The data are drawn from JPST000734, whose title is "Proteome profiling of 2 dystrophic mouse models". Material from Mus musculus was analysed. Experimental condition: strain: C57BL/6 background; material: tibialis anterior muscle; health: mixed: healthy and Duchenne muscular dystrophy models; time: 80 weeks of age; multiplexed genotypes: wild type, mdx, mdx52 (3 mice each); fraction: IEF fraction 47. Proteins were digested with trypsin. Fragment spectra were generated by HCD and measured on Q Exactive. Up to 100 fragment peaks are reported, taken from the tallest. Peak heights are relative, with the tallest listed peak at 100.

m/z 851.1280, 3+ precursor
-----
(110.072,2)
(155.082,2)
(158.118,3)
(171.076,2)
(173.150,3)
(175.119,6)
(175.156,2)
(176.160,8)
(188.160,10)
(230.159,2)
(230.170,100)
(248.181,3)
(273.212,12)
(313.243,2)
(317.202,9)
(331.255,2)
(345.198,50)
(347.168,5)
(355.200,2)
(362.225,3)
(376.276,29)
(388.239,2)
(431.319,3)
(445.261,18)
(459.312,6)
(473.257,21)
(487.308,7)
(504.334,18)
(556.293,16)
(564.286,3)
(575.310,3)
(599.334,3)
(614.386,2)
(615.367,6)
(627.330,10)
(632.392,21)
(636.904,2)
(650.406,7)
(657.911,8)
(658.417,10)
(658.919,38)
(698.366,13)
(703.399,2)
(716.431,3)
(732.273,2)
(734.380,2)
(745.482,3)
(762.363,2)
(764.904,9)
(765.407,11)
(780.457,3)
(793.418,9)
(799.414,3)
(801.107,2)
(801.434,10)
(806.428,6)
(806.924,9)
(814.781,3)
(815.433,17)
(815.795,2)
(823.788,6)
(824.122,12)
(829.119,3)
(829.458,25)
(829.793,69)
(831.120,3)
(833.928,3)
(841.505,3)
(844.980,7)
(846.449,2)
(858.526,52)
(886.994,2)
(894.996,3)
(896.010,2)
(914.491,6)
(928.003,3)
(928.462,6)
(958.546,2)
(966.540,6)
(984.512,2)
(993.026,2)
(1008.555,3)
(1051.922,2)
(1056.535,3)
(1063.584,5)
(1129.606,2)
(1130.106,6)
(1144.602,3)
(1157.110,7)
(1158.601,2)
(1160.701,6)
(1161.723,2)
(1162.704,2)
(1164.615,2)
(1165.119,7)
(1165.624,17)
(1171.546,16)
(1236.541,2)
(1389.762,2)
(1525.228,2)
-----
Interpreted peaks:
* 376.276 = y1
* 504.334 = y2
* 632.392 = y3
* 745.482 = y4
* 858.526 = y5
* 658.919 = y7++
* 716.431 = y8++
* 780.457 = y9++
* 844.980 = y10++
* 966.540 = y13++
* 345.198 = b1
* 473.257 = b2
* 762.363 = b5
* 487.308 = y2-NH3
* 614.386 = y3-H2O
* 615.367 = y3-NH3
* 841.505 = y5-NH3
* 650.406 = y7-NH3++
* 886.994 = y11-NH3++
* 556.293 = b3-CH4SO
* 627.330 = b4-CH4SO
* 698.366 = b5-CH4SO
* 799.414 = b6-CH4SO
* 928.462 = b7-CH4SO
* 1171.546 = b9-CH4SO
* 317.202 = a1
* 445.261 = a2
* 829.793 = prec-CH4SO+++
* 355.200 = P[+15.9949]LQ internal
* 230.170 = tag ion
Leading candidate: [+229.1629]-DQM[+15.9949]AATEQDK[+229.1629]TP[+15.9949]LQQK[+229.1629]
Est. probability: 90%
Could also be: none
Elemental formula: C99[13C]12H186N25[15N]3O37S
Precursor mass error: +2.1 ppm
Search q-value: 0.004
Protein's organism: Mus musculus
Precursor neutral mass: 2550.362 Da
Stretches of unproven order: K10-T11